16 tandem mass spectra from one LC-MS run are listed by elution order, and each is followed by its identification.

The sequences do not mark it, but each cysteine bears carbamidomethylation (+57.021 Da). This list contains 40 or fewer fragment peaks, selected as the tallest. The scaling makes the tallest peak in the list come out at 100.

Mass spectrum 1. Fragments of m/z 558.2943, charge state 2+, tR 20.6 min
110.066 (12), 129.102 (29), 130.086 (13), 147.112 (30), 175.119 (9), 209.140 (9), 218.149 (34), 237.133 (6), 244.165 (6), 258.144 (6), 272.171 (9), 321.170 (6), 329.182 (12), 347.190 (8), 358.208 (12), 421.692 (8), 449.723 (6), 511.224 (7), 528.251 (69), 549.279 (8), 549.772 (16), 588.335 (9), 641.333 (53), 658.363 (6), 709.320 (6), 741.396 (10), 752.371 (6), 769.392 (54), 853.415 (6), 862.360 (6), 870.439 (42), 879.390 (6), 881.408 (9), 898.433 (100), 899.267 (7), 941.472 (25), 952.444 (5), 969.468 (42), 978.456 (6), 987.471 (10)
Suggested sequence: RQQDLQEAK
Conf.: 99%
Mods: none; Molecular formula: C45H78N16O17; Share of listed intensity explained: 79%
Fragment assignments:
110.066 12 n/a
129.102 29 y1-18
130.086 13 y1-17
147.112 30 y1
175.119 9 n/a
209.140 9 n/a
218.149 34 y2
237.133 6 n/a
244.165 6 n/a
258.144 6 n/a
272.171 9 n/a
321.170 6 b5^2
329.182 12 y3-18
347.190 8 y3
358.208 12 n/a
421.692 8 n/a
449.723 6 b7^2
511.224 7 b4-17
528.251 69 b4
549.279 8 n/a
549.772 16 n/a
588.335 9 y5
641.333 53 b5
658.363 6 n/a
709.320 6 n/a
741.396 10 a6
752.371 6 b6-17
769.392 54 b6
853.415 6 n/a
862.360 6 n/a
870.439 42 a7
879.390 6 n/a
881.408 9 b7-17
898.433 100 b7
899.267 7 n/a
941.472 25 y8-18
952.444 5 b8-17
969.468 42 b8
978.456 6 n/a
987.471 10 n/a

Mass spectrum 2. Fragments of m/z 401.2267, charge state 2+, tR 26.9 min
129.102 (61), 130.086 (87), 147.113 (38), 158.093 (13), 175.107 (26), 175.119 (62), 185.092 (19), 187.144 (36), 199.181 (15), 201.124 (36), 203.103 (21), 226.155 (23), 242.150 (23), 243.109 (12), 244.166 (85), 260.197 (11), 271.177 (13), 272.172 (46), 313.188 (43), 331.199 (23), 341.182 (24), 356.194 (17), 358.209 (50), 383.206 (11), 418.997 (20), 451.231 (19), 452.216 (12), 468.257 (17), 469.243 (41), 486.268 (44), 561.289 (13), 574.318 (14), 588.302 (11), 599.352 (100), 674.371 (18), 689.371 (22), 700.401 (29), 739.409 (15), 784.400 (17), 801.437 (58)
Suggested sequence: TTLQNPK
Conf.: 99%
Mods: none; Molecular formula: C34H60N10O12; Share of listed intensity explained: 58%; Source protein: Uncharacterized protein (g.23426, A0A1B6EKV8)
Fragment assignments:
129.102 61 y1-18
130.086 87 y1-17
147.113 38 y1
158.093 13 n/a
175.107 26 a2
175.119 62 n/a
185.092 19 b2-18
187.144 36 n/a
199.181 15 n/a
201.124 36 n/a
203.103 21 b2
226.155 23 y2-18
242.150 23 int LQ
243.109 12 int QN
244.166 85 y2
260.197 11 n/a
271.177 13 n/a
272.172 46 n/a
313.188 43 n/a
331.199 23 n/a
341.182 24 y3-17
356.194 17 int LQN
358.209 50 y3
383.206 11 n/a
418.997 20 n/a
451.231 19 n/a
452.216 12 n/a
468.257 17 y4-18
469.243 41 y4-17
486.268 44 y4
561.289 13 n/a
574.318 14 n/a
588.302 11 n/a
599.352 100 y5
674.371 18 n/a
689.371 22 n/a
700.401 29 y6
739.409 15 n/a
784.400 17 n/a
801.437 58 n/a

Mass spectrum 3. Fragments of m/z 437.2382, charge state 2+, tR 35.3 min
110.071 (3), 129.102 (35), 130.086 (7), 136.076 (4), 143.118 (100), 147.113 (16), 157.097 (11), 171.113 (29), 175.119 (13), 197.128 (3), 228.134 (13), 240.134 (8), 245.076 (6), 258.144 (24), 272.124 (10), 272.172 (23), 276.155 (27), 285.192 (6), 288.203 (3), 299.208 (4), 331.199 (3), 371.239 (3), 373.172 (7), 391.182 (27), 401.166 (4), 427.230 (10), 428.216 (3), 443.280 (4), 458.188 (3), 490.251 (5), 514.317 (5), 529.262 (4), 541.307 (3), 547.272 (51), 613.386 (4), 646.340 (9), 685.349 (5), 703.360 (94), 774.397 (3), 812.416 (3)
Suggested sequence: AVGVGVDEK
Conf.: 99%
Mods: none; Molecular formula: C37H64N10O14; Share of listed intensity explained: 81%; Source protein: GH18 domain-containing protein (g.25229, A0A1B6GWC3)
Fragment assignments:
110.071 3 n/a
129.102 35 y1-18
130.086 7 y1-17
136.076 4 n/a
143.118 100 a2
147.113 16 y1
157.097 11 int VG
171.113 29 b2
175.119 13 n/a
197.128 3 n/a
228.134 13 b3
240.134 8 n/a
245.076 6 int DE
258.144 24 y2-18
272.124 10 int GVD
272.172 23 n/a
276.155 27 y2
285.192 6 n/a
288.203 3 n/a
299.208 4 n/a
331.199 3 n/a
371.239 3 n/a
373.172 7 y3-18
391.182 27 y3
401.166 4 int GVDE
427.230 10 n/a
428.216 3 n/a
443.280 4 n/a
458.188 3 n/a
490.251 5 y4
514.317 5 n/a
529.262 4 y5-18
541.307 3 n/a
547.272 51 y5
613.386 4 n/a
646.340 9 y6
685.349 5 y7-18
703.360 94 y7
774.397 3 n/a
812.416 3 n/a

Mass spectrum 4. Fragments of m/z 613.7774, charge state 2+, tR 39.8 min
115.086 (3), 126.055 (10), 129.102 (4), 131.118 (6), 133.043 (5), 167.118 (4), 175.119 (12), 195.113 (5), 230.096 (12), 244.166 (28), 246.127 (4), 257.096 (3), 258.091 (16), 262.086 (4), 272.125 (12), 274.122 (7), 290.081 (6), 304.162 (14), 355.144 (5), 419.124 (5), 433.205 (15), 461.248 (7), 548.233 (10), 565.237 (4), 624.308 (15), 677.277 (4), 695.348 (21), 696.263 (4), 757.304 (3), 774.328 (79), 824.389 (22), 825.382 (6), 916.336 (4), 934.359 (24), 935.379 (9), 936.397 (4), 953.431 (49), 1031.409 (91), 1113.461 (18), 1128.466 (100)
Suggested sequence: ICEEAYTNAR
Conf.: 99%
Mods: only the fixed ones; Molecular formula: C50H79N15O19S; Share of listed intensity explained: 28%
Fragment assignments:
115.086 3 n/a
126.055 10 n/a
129.102 4 n/a
131.118 6 n/a
133.043 5 immonium C(cam)
167.118 4 n/a
175.119 12 y1
195.113 5 n/a
230.096 12 n/a
244.166 28 n/a
246.127 4 a2
257.096 3 n/a
258.091 16 n/a
262.086 4 n/a
272.125 12 n/a
274.122 7 b2
290.081 6 n/a
304.162 14 n/a
355.144 5 n/a
419.124 5 int CEE
433.205 15 n/a
461.248 7 y4
548.233 10 y9-18^2
565.237 4 n/a
624.308 15 y5
677.277 4 n/a
695.348 21 y6
696.263 4 n/a
757.304 3 n/a
774.328 79 n/a
824.389 22 y7
825.382 6 n/a
916.336 4 n/a
934.359 24 n/a
935.379 9 n/a
936.397 4 y8-17
953.431 49 y8
1031.409 91 n/a
1113.461 18 y9
1128.466 100 n/a

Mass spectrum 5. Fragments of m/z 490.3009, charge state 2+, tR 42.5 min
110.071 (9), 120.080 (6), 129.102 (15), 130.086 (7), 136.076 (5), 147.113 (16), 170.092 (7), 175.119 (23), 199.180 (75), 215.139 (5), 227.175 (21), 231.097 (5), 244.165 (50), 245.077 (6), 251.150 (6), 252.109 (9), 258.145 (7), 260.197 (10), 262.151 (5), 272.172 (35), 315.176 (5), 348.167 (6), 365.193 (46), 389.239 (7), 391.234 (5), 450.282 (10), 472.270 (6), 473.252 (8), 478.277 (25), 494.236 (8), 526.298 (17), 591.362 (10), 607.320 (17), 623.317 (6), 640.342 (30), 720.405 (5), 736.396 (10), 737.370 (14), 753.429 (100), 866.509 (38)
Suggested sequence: IIINHIEK
Conf.: 99%
Mods: none; Molecular formula: C45H78N12O12; Share of listed intensity explained: 67%; Source protein: T-complex protein 1 subunit theta (g.20738, A0A1B6FCW8)
Fragment assignments:
110.071 9 immonium H
120.080 6 n/a
129.102 15 y1-18
130.086 7 y1-17
136.076 5 n/a
147.113 16 y1
170.092 7 n/a
175.119 23 n/a
199.180 75 a2
215.139 5 n/a
227.175 21 b2
231.097 5 n/a
244.165 50 n/a
245.077 6 n/a
251.150 6 int HI
252.109 9 int NH
258.145 7 y2-18
260.197 10 n/a
262.151 5 n/a
272.172 35 n/a
315.176 5 n/a
348.167 6 n/a
365.193 46 int INH
389.239 7 y3
391.234 5 n/a
450.282 10 n/a
472.270 6 n/a
473.252 8 n/a
478.277 25 int IINH
494.236 8 int NHIE
526.298 17 y4
591.362 10 b5
607.320 17 n/a
623.317 6 y5-17
640.342 30 y5
720.405 5 n/a
736.396 10 y6-17
737.370 14 n/a
753.429 100 y6
866.509 38 y7

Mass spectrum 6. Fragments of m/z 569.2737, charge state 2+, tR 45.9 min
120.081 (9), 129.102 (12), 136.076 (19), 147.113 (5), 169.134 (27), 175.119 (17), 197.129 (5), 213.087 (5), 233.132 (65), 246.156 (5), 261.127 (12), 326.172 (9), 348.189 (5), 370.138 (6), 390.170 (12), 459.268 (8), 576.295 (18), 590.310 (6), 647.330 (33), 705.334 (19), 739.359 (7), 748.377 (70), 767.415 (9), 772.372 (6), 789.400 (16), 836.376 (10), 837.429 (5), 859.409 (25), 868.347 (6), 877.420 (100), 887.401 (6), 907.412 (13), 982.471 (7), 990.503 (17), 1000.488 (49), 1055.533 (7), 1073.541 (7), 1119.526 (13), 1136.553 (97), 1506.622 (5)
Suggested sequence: M(ox)IETGMNVAR
Conf.: 99%
Mods: oxidation on M1; Molecular formula: C45H80N14O16S2; Share of listed intensity explained: 50%
Fragment assignments:
120.081 9 n/a
129.102 12 n/a
136.076 19 n/a
147.113 5 n/a
169.134 27 n/a
175.119 17 y1
197.129 5 b2-64
213.087 5 n/a
233.132 65 a2
246.156 5 y2
261.127 12 b2
326.172 9 b3-64
348.189 5 n/a
370.138 6 n/a
390.170 12 b3
459.268 8 y4
576.295 18 n/a
590.310 6 y5
647.330 33 y6
705.334 19 n/a
739.359 7 n/a
748.377 70 y7
767.415 9 n/a
772.372 6 n/a
789.400 16 n/a
836.376 10 n/a
837.429 5 n/a
859.409 25 y8-18
868.347 6 n/a
877.420 100 y8
887.401 6 n/a
907.412 13 n/a
982.471 7 n/a
990.503 17 y9
1000.488 49 n/a
1055.533 7 n/a
1073.541 7 n/a
1119.526 13 n/a
1136.553 97 n/a
1506.622 5 n/a

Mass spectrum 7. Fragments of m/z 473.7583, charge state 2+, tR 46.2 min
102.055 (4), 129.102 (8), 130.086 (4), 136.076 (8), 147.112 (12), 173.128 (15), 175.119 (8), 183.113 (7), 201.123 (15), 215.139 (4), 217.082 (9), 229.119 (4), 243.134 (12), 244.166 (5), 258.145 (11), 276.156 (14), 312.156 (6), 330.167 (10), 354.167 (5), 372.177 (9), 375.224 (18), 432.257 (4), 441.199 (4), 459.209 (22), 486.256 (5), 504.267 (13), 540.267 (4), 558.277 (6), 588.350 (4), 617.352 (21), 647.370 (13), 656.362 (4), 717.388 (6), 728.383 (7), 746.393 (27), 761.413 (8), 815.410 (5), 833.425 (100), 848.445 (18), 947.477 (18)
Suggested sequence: ISELEVEK
Conf.: 99%
Mods: none; Molecular formula: C41H71N9O16; Share of listed intensity explained: 77%; Source protein: Uncharacterized protein (g.28730, A0A1B6GV49)
Fragment assignments:
102.055 4 immonium E
129.102 8 y1-18
130.086 4 y1-17
136.076 8 n/a
147.112 12 y1
173.128 15 a2
175.119 8 n/a
183.113 7 b2-18
201.123 15 b2
215.139 4 int EL-28
217.082 9 int SE
229.119 4 int EV
243.134 12 int EL
244.166 5 n/a
258.145 11 y2-18
276.156 14 y2
312.156 6 b3-18
330.167 10 b3
354.167 5 int ELE-18
372.177 9 int ELE
375.224 18 y3
432.257 4 n/a
441.199 4 n/a
459.209 22 int SELE
486.256 5 y4-18
504.267 13 y4
540.267 4 n/a
558.277 6 n/a
588.350 4 n/a
617.352 21 y5
647.370 13 n/a
656.362 4 n/a
717.388 6 n/a
728.383 7 y6-18
746.393 27 y6
761.413 8 n/a
815.410 5 y7-18
833.425 100 y7
848.445 18 n/a
947.477 18 n/a

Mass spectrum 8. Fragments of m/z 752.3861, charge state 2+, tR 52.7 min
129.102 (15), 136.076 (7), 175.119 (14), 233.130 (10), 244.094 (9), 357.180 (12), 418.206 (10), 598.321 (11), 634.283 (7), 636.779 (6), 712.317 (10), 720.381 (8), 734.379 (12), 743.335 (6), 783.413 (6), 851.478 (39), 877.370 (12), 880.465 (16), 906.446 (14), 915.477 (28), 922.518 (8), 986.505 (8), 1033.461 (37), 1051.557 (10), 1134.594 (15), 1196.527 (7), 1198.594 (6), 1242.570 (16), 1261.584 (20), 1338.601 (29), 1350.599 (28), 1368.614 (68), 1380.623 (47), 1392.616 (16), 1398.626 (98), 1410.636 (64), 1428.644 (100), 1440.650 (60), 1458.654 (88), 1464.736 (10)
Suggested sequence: KLM(ox)EAPANIM(ox)TPR
Conf.: 90%
Mods: oxidation on M3 and oxidation on M10; Molecular formula: C63H110N18O20S2; Share of listed intensity explained: 11%; Source protein: Cytosol aminopeptidase (g.25466, A0A1B6F785)
Fragment assignments:
129.102 15 n/a
136.076 7 n/a
175.119 14 y1
233.130 10 n/a
244.094 9 n/a
357.180 12 n/a
418.206 10 n/a
598.321 11 n/a
634.283 7 n/a
636.779 6 n/a
712.317 10 n/a
720.381 8 n/a
734.379 12 n/a
743.335 6 n/a
783.413 6 n/a
851.478 39 y8-64
877.370 12 n/a
880.465 16 n/a
906.446 14 n/a
915.477 28 y8
922.518 8 n/a
986.505 8 y9
1033.461 37 n/a
1051.557 10 y10-64
1134.594 15 n/a
1196.527 7 n/a
1198.594 6 y11-64
1242.570 16 n/a
1261.584 20 n/a
1338.601 29 n/a
1350.599 28 n/a
1368.614 68 n/a
1380.623 47 n/a
1392.616 16 n/a
1398.626 98 n/a
1410.636 64 n/a
1428.644 100 n/a
1440.650 60 n/a
1458.654 88 n/a
1464.736 10 n/a

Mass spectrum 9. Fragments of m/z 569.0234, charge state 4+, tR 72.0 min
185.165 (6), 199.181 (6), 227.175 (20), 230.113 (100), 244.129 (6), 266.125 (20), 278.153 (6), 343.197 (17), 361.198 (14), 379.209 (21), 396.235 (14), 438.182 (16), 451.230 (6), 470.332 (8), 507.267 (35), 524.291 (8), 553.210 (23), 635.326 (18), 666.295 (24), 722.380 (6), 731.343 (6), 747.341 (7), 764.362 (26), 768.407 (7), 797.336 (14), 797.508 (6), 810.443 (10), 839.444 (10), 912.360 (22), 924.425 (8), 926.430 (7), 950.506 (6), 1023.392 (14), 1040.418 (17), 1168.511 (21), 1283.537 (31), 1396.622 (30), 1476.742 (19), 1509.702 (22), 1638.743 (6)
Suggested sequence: HQLQQELLDKQDMLDCMK
Conf.: 99%
Mods: only the fixed ones; Molecular formula: C94H157N27O32S3; Share of listed intensity explained: 66%
Fragment assignments:
185.165 6 n/a
199.181 6 int LL-28
227.175 20 int LL
230.113 100 n/a
244.129 6 int DK
266.125 20 b2
278.153 6 y2
343.197 17 n/a
361.198 14 b3-18
379.209 21 b3
396.235 14 n/a
438.182 16 y3
451.230 6 n/a
470.332 8 n/a
507.267 35 b4
524.291 8 n/a
553.210 23 y4
635.326 18 b5
666.295 24 y5
722.380 6 n/a
731.343 6 n/a
747.341 7 b6-17
764.362 26 b6
768.407 7 n/a
797.336 14 y6
797.508 6 n/a
810.443 10 n/a
839.444 10 n/a
912.360 22 y7
924.425 8 n/a
926.430 7 n/a
950.506 6 n/a
1023.392 14 y8-17
1040.418 17 y8
1168.511 21 y9
1283.537 31 y10
1396.622 30 y11
1476.742 19 b12
1509.702 22 y12
1638.743 6 y13

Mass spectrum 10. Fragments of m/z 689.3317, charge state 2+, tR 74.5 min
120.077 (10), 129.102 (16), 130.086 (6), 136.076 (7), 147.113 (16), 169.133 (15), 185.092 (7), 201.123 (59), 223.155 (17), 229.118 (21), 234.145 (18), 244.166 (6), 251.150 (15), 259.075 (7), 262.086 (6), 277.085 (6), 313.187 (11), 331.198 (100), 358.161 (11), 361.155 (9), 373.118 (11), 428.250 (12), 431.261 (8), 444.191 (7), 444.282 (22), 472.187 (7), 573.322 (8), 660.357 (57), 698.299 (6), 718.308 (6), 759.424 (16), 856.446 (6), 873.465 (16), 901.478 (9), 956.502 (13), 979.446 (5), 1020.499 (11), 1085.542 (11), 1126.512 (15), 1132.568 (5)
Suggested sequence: DLEM(ox)NVSELPSK
Conf.: 99%
Mods: oxidation on M4; Molecular formula: C57H96N14O23S; Share of listed intensity explained: 77%
Fragment assignments:
120.077 10 n/a
129.102 16 y1-18
130.086 6 y1-17
136.076 7 n/a
147.113 16 y1
169.133 15 n/a
185.092 7 int PS
201.123 59 a2
223.155 17 n/a
229.118 21 b2
234.145 18 y2
244.166 6 n/a
251.150 15 n/a
259.075 7 int EM(ox)-18
262.086 6 int M(ox)N
277.085 6 int EM(ox)
313.187 11 y3-18
331.198 100 y3
358.161 11 b3
361.155 9 int M(ox)NV
373.118 11 n/a
428.250 12 n/a
431.261 8 n/a
444.191 7 n/a
444.282 22 y4
472.187 7 n/a
573.322 8 y5
660.357 57 y6
698.299 6 n/a
718.308 6 b6
759.424 16 y7
856.446 6 y8-17
873.465 16 y8
901.478 9 n/a
956.502 13 y9-64
979.446 5 n/a
1020.499 11 y9
1085.542 11 y10-64
1126.512 15 b10-18
1132.568 5 n/a

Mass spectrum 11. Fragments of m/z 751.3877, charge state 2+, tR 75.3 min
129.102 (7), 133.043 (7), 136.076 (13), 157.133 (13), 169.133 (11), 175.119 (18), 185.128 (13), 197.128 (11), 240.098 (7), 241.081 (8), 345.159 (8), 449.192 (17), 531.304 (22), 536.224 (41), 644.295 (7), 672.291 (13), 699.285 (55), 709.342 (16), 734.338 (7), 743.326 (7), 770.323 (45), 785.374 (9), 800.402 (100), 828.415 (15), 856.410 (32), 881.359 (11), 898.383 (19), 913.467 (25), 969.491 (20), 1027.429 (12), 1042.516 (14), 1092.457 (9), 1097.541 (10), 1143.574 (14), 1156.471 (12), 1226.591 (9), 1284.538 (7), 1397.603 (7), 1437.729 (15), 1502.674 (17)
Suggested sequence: LSGTTEIPGDVAWR
Conf.: 90%
Mods: none; Molecular formula: C66H104N18O22; Share of listed intensity explained: 24%; Source protein: Alanine--tRNA ligase (g.30343, A0A1B6FEA7)
Fragment assignments:
129.102 7 n/a
133.043 7 n/a
136.076 13 n/a
157.133 13 n/a
169.133 11 n/a
175.119 18 y1
185.128 13 n/a
197.128 11 n/a
240.098 7 n/a
241.081 8 n/a
345.159 8 n/a
449.192 17 n/a
531.304 22 y4
536.224 41 n/a
644.295 7 n/a
672.291 13 n/a
699.285 55 n/a
709.342 16 n/a
734.338 7 n/a
743.326 7 n/a
770.323 45 n/a
785.374 9 n/a
800.402 100 y7
828.415 15 n/a
856.410 32 n/a
881.359 11 n/a
898.383 19 n/a
913.467 25 n/a
969.491 20 n/a
1027.429 12 n/a
1042.516 14 y9
1092.457 9 n/a
1097.541 10 n/a
1143.574 14 y10
1156.471 12 n/a
1226.591 9 n/a
1284.538 7 n/a
1397.603 7 n/a
1437.729 15 n/a
1502.674 17 n/a
Probably mixed in: LACINHFIQEEQAYSGGCR [z=3] - b2 185.128, b3 345.159, y4 449.192, y5 536.224, y6 699.285, b6 709.342, y7 770.323, b7 856.410, y8 898.383, b8 969.491, y9 1027.429, y10 1156.471, b10 1226.591, y12 1397.603

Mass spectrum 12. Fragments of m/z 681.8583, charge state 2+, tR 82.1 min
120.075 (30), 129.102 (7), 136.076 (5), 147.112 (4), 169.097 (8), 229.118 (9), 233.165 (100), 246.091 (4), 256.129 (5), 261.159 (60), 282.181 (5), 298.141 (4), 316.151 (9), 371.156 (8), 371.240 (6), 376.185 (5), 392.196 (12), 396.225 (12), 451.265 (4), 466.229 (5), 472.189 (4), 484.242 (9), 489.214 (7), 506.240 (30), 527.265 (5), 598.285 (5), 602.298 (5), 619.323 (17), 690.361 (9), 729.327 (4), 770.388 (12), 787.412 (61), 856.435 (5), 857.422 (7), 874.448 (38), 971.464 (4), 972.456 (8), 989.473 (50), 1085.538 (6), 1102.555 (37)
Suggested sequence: LFIDSPALNMNK
Conf.: 99%
Mods: none; Molecular formula: C61H99N15O18S; Share of listed intensity explained: 89%
Fragment assignments:
120.075 30 n/a
129.102 7 y1-18
136.076 5 n/a
147.112 4 y1
169.097 8 int PA
229.118 9 int ID
233.165 100 a2
246.091 4 int NM
256.129 5 int SPA
261.159 60 b2
282.181 5 int PAL
298.141 4 int IDS-18
316.151 9 int IDS
371.156 8 int DSPA
371.240 6 n/a
376.185 5 int FID
392.196 12 y3
396.225 12 int PALN
451.265 4 n/a
466.229 5 n/a
472.189 4 n/a
484.242 9 n/a
489.214 7 y4-17
506.240 30 y4
527.265 5 int PALNM
598.285 5 n/a
602.298 5 y5-17
619.323 17 y5
690.361 9 y6
729.327 4 n/a
770.388 12 y7-17
787.412 61 y7
856.435 5 y8-18
857.422 7 y8-17
874.448 38 y8
971.464 4 y9-18
972.456 8 y9-17
989.473 50 y9
1085.538 6 b10-17
1102.555 37 b10

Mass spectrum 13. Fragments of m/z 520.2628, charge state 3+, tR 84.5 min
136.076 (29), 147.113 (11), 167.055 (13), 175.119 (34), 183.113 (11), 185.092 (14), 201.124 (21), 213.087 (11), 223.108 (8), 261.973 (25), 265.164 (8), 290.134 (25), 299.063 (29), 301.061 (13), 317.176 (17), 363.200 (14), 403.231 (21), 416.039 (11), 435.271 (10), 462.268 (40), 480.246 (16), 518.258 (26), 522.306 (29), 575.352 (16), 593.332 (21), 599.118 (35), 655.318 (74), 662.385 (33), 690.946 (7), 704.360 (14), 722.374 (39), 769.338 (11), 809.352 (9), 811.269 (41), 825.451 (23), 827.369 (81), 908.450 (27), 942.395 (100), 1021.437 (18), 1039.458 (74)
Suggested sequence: YSPSEAVYSIVSTR
Conf.: 90%
Mods: none; Molecular formula: C69H107N17O24; Share of listed intensity explained: 19%; Source protein: Alpha-carbonic anhydrase domain-containing protein (g.42336, A0A1B6GVU7)
Fragment assignments:
136.076 29 immonium Y
147.113 11 n/a
167.055 13 n/a
175.119 34 y1
183.113 11 n/a
185.092 14 n/a
201.124 21 n/a
213.087 11 n/a
223.108 8 a2
261.973 25 n/a
265.164 8 n/a
290.134 25 n/a
299.063 29 n/a
301.061 13 n/a
317.176 17 n/a
363.200 14 y3
403.231 21 n/a
416.039 11 n/a
435.271 10 n/a
462.268 40 y4
480.246 16 n/a
518.258 26 n/a
522.306 29 n/a
575.352 16 y5
593.332 21 n/a
599.118 35 n/a
655.318 74 n/a
662.385 33 y6
690.946 7 n/a
704.360 14 n/a
722.374 39 n/a
769.338 11 n/a
809.352 9 n/a
811.269 41 n/a
825.451 23 y7
827.369 81 n/a
908.450 27 n/a
942.395 100 n/a
1021.437 18 n/a
1039.458 74 n/a

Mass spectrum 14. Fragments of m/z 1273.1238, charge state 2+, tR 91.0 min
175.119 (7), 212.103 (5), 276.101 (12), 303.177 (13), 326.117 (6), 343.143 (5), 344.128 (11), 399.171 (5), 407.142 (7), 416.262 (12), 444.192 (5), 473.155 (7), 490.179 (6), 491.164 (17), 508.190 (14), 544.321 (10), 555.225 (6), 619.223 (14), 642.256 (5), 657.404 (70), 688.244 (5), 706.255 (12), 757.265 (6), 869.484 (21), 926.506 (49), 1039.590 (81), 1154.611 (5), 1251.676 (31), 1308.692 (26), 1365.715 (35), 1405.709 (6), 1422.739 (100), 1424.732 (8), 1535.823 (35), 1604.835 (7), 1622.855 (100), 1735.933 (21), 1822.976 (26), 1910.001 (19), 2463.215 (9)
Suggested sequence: QTMM(ox)QSSISLGGGPDLGPDLQLGAR
Conf.: 98%
Mods: oxidation on M4; Molecular formula: C105H177N31O38S2; Share of listed intensity explained: 93%; Source protein: Uncharacterized protein (g.33576, A0A1B6GL70)
Fragment assignments:
175.119 7 y1
212.103 5 b2-18
276.101 12 int M(ox)Q
303.177 13 y3
326.117 6 n/a
343.143 5 b3-18
344.128 11 b3-17
399.171 5 n/a
407.142 7 int MM(ox)Q
416.262 12 y4
444.192 5 b4-64
473.155 7 n/a
490.179 6 b4-18
491.164 17 b4-17
508.190 14 b4
544.321 10 y5
555.225 6 n/a
619.223 14 b5-17
642.256 5 n/a
657.404 70 y6
688.244 5 n/a
706.255 12 b6-17
757.265 6 n/a
869.484 21 y8
926.506 49 y9
1039.590 81 y10
1154.611 5 y11
1251.676 31 y12
1308.692 26 y13
1365.715 35 y14
1405.709 6 y15-17
1422.739 100 y15
1424.732 8 n/a
1535.823 35 y16
1604.835 7 y17-18
1622.855 100 y17
1735.933 21 y18
1822.976 26 y19
1910.001 19 y20
2463.215 9 n/a

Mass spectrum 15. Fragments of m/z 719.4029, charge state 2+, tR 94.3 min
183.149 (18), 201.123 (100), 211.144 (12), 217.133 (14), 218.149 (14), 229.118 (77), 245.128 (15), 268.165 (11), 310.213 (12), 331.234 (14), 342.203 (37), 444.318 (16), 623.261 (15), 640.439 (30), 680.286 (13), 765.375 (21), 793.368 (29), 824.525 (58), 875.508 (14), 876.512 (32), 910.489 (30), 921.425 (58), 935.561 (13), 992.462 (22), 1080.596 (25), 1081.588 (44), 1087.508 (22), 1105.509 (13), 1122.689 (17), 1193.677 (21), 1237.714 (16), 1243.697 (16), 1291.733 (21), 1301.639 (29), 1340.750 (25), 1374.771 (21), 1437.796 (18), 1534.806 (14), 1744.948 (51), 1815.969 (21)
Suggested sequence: FPLGLGYETSIIK
Conf.: 90%
Mods: none; Molecular formula: C69H108N14O19; Share of listed intensity explained: 12%; Source protein: Phosphodiesterase (g.31097, A0A1B6GPX3)
Fragment assignments:
183.149 18 n/a
201.123 100 n/a
211.144 12 n/a
217.133 14 a2
218.149 14 n/a
229.118 77 n/a
245.128 15 b2
268.165 11 n/a
310.213 12 n/a
331.234 14 n/a
342.203 37 n/a
444.318 16 n/a
623.261 15 n/a
640.439 30 n/a
680.286 13 n/a
765.375 21 n/a
793.368 29 n/a
824.525 58 n/a
875.508 14 n/a
876.512 32 n/a
910.489 30 y8
921.425 58 n/a
935.561 13 n/a
992.462 22 n/a
1080.596 25 y10
1081.588 44 n/a
1087.508 22 n/a
1105.509 13 n/a
1122.689 17 n/a
1193.677 21 y11
1237.714 16 n/a
1243.697 16 n/a
1291.733 21 n/a
1301.639 29 n/a
1340.750 25 n/a
1374.771 21 n/a
1437.796 18 precursor
1534.806 14 n/a
1744.948 51 n/a
1815.969 21 n/a

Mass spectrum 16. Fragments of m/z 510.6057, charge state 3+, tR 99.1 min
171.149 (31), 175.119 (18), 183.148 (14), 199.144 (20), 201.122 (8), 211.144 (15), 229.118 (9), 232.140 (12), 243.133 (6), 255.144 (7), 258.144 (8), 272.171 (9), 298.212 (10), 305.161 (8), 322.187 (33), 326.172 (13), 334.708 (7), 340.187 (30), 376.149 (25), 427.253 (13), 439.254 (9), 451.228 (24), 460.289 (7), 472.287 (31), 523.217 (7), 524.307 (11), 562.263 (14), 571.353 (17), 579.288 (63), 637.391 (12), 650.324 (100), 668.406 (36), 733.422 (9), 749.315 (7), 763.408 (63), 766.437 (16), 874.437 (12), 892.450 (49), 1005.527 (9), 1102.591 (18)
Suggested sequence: EPFPYDIPVSLPR
Conf.: 99%
Mods: none; Molecular formula: C73H108N16O20; Share of listed intensity explained: 16%
Fragment assignments:
171.149 31 n/a
175.119 18 y1
183.148 14 n/a
199.144 20 n/a
201.122 8 n/a
211.144 15 n/a
229.118 9 n/a
232.140 12 n/a
243.133 6 n/a
255.144 7 y2-17
258.144 8 n/a
272.171 9 y2
298.212 10 n/a
305.161 8 n/a
322.187 33 n/a
326.172 13 n/a
334.708 7 y6^2
340.187 30 n/a
376.149 25 n/a
427.253 13 n/a
439.254 9 n/a
451.228 24 n/a
460.289 7 n/a
472.287 31 y4
523.217 7 n/a
524.307 11 n/a
562.263 14 n/a
571.353 17 y5
579.288 63 n/a
637.391 12 n/a
650.324 100 n/a
668.406 36 y6
733.422 9 n/a
749.315 7 b6
763.408 63 n/a
766.437 16 n/a
874.437 12 n/a
892.450 49 n/a
1005.527 9 n/a
1102.591 18 n/a
Probably mixed in: VVVEPLELAQEFR [z=3] - b2 199.144, b3 298.212, y2 322.187, b4 427.253, y3 451.228, b5 524.307, y4 579.288, b6 637.391, y5 650.324, y6 763.408, b7 766.437, y7 892.450, y9 1102.591

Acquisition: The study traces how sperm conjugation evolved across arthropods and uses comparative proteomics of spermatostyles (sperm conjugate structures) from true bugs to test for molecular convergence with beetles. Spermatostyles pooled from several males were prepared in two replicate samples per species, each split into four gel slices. Sample conditions: organism: Cuerna striata; material: spermatostyles (pooled from several males); extract: SDS-PAGE gel slice, in-gel tryptic digest; fraction: gel slice 2. Protein digestion was performed with trypsin. Measurements were performed with Orbitrap Fusion Lumos as the instrument.